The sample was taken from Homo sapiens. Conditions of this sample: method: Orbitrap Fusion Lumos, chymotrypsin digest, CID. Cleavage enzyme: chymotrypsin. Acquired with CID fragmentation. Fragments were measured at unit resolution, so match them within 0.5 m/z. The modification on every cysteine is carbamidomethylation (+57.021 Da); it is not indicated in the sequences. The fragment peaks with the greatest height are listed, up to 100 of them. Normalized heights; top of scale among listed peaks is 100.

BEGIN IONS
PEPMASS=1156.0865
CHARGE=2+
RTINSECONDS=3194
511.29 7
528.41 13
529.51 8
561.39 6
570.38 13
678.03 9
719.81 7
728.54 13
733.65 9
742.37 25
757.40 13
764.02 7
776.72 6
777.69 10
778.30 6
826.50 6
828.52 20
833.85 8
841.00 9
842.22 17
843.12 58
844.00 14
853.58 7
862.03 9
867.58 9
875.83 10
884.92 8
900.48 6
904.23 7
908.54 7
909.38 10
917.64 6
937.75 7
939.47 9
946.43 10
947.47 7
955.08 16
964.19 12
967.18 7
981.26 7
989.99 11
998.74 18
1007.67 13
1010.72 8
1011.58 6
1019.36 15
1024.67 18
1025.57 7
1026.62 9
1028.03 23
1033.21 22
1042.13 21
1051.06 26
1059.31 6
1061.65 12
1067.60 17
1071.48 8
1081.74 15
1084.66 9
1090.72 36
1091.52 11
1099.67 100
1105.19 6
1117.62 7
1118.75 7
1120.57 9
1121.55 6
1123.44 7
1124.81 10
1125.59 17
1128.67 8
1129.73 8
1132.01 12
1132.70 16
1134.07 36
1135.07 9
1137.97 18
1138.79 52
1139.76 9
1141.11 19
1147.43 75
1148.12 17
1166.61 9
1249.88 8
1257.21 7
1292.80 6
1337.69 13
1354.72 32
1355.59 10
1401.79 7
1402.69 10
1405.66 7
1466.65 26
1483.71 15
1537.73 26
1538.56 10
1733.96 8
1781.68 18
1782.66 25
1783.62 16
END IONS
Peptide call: REQREGSLQVGNEAPVTGSSPL [firm]
PTMs: none
Precursor mass error: +0.9 ppm
Bond coverage: 10 of 21
From protein: Agrin (AGRN, O00468)
Residues: 1982-2003
Organism: Homo sapiens
Measured neutral mass: 2310.158 Da
Specificity: one end was not made by the enzyme
Peak assignments:
mz,ion
561.39,y6
757.40,y8
828.52,y9
1071.48,y11
1128.67,y12
570.38,b4
843.12,b7
1084.66,b9
1354.72,b12
678.03,b12(2+)
1483.71,b13
1090.72,b21(2+)
826.50,b7-NH3
1067.60,b9-NH3
1166.61,b10-NH3
1466.65,b13-NH3
1733.96,b16-NH3
728.54,a6
939.47,b8-NH3 or y10-H2O
1337.69,b12-NH3 or y14-H2O
1537.73,b14-NH3 or y16-H2O
1147.43,parent-H2O(2+)
844.00,b7 iso1